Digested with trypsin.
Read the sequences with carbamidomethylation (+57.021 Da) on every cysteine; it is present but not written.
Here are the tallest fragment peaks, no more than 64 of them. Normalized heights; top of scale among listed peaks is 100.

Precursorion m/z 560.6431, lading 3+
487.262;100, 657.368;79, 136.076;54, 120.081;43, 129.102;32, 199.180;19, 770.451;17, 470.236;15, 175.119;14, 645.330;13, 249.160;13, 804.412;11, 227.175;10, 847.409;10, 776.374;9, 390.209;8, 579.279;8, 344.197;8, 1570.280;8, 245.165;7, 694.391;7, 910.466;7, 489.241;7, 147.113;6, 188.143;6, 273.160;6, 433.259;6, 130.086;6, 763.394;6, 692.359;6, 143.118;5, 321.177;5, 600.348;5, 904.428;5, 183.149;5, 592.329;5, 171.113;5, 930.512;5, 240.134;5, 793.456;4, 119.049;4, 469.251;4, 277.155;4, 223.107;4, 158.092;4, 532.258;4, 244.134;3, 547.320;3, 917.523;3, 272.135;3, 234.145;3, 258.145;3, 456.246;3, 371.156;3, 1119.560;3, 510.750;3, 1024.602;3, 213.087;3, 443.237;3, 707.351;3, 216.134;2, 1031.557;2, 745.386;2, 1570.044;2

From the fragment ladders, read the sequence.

The neutral mass calculated from the precursor m/z 560.6431 and charge 3+ is 1678.907 Da.

Here is the y series, read from the C-terminus and starting from water plus a proton (19.018):
y1 175.119: +156.101 = R
y3 390.209: +215.090 = a gap consistent with N + T, or Q + S
y4 487.262: +97.053 = P
y5 600.348: +113.086 = L/I
y6 657.368: +57.020 = G
y7 770.451: +113.083 = L/I
y8 917.523: +147.072 = F
y9 1031.557: +114.034 = N
Interval from the last y ion to the full peptide (MH+): 648.36 = residues not identified by this step

For the b series, read from the N-terminus and start from a proton (1.007):
b2 227.175: +226.168 = perhaps L/I + L/I
b? 763.394: +536.219 = residues not identified by this step
b? 910.466: +147.072 = F

Across the two ladders, b 227.175 to the complement of y 1031.557: 422.19 = residues not identified by this step

Sequence with mass gaps: [gap 226.168][gap 422.19]NFLGLP[gap 215.090]R. Any L could be I.

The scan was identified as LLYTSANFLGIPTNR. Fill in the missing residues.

Gap 226.168 -> LL (226.168)
Gap 422.19 -> YTSA (422.180)
Gap 215.090 -> TN (215.091)
Peptide mass: 1678.904 Da (calculated).

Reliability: confident
Peaks accounted for: 120.081 -> immonium F, 136.076 -> immonium Y, 143.118 -> int. LG-CO, 158.092 -> y(1)-NH3, 171.113 -> int. LG, 175.119 -> y(1), 199.180 -> a(2), 227.175 -> b(2), 244.134 -> y(4)^2+, 249.160 -> int. LY-CO, 272.135 -> y(2)-NH3, 277.155 -> int. LY, 390.209 -> y(3), 469.251 -> y(4)-H2O, 470.236 -> y(4)-NH3, 487.262 -> y(4), 600.348 -> y(5), 657.368 -> y(6), 745.386 -> b(7)-H2O, 763.394 -> b(7), 770.451 -> y(7), 910.466 -> b(8), 917.523 -> y(8), 1031.557 -> y(9)